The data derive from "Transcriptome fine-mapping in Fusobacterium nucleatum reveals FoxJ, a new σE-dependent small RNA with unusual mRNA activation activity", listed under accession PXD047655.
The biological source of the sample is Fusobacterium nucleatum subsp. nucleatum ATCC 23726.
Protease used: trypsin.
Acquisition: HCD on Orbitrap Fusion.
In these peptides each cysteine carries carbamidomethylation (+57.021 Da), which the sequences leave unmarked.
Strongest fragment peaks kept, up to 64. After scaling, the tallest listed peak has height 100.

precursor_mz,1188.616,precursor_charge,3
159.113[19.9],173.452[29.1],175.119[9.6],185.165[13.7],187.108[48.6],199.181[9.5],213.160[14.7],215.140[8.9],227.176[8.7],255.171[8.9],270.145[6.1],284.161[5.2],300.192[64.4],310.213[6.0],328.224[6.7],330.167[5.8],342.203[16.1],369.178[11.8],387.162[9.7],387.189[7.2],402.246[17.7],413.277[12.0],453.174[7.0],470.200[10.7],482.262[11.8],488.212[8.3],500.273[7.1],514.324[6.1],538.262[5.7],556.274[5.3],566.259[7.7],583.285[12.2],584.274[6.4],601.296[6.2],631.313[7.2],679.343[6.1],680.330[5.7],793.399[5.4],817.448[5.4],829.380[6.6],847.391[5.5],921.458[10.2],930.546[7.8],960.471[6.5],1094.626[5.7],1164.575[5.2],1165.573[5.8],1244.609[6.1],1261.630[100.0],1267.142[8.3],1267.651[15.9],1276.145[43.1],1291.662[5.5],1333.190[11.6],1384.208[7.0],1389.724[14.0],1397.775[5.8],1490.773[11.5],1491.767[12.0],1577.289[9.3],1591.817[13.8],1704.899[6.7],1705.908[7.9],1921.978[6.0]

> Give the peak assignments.
a2 = 159.113 | y1 = 175.119 | int VI-CO = 185.165 | b2 = 187.108 | int II-CO = 199.181 | int VI = 213.160 | int IT = 215.140 | int II = 227.176 | b3 = 300.192 | int IIT-H2O = 310.213 | int IIT = 328.224 | int SEL = 330.167 | int TGNN = 387.162 | int PTST = 387.189 | y3 = 402.246 | b4 = 413.277 | int PTSTI = 500.273 | b5 = 514.324 | int PGSVQN = 583.285 | y11²⁺ = 631.313 | y6 = 793.399 | y7 = 921.458 | y10 = 1164.575 | y10 iso1 = 1165.573 | y11-NH3 = 1244.609 | y11 = 1261.630 | y23-H2O²⁺ = 1267.142 | y23-H2O²⁺ iso1 = 1267.651 | y23²⁺ = 1276.145 | y12 = 1389.724 | y13 = 1490.773 | y13 iso1 = 1491.767 | y14 = 1591.817 | y15 = 1704.899 | y15 iso1 = 1705.908

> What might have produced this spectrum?
#1 SVIITGNNTIPTSTIMSELTTKPGSVQNYNNLR (prob. 99%)